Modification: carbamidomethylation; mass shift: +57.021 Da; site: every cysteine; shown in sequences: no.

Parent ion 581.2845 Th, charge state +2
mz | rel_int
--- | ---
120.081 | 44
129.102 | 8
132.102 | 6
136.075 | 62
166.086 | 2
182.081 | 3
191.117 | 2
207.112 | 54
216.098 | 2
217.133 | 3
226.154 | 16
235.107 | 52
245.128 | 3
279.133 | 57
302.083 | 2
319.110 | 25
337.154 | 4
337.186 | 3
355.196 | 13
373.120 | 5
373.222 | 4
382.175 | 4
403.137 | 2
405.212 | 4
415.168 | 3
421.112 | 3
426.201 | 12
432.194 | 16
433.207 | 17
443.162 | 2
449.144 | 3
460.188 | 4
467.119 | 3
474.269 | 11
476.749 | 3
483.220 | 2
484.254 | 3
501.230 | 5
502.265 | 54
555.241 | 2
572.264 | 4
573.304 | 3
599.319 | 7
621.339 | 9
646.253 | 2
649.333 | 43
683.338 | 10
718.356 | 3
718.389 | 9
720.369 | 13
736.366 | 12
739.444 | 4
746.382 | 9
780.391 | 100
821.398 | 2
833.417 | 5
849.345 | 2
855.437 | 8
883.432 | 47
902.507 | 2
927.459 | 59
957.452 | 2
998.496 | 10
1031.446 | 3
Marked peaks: 182.08 y1 | 279.13 y2 | 426.20 y3 | 555.24 y4 | 683.34 y5 | 780.39 y6 | 927.46 y7 | 998.50 y8 | 235.11 b2 | 382.18 b3 | 736.37 b6 | 883.43 b7 | 718.36 b6-H2O | 207.11 a2 | 855.44 a7 | 217.13 int FP-CO | 226.15 int PK | 245.13 int FP | 337.19 int PKE-H2O | 355.20 int PKE | 373.22 int FPK | 405.21 int KEF | 502.27 int FPKE | 599.32 int PKEFP | 120.08 F immonium | 136.08 Y immonium
Suggested sequence: YAFPKEFPY
Estimated probability: 0.99
Elemental formula: C60H76N10O14 | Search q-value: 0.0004

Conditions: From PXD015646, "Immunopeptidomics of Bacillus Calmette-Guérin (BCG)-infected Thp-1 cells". Sample details: organism: Homo sapiens infected with Mycobacterium bovis BCG; strain: THP-1; material: macrophage-like cells (PMA-differentiated); treatment: infection with BCG-GFP; extract: HLA class I-bound peptides (W6/32 immunoprecipitation); fraction: pooled odd HPLC fractions. The peptides went into the measurement without being digested by a protease. For these measurements the instrument was Orbitrap Fusion Lumos.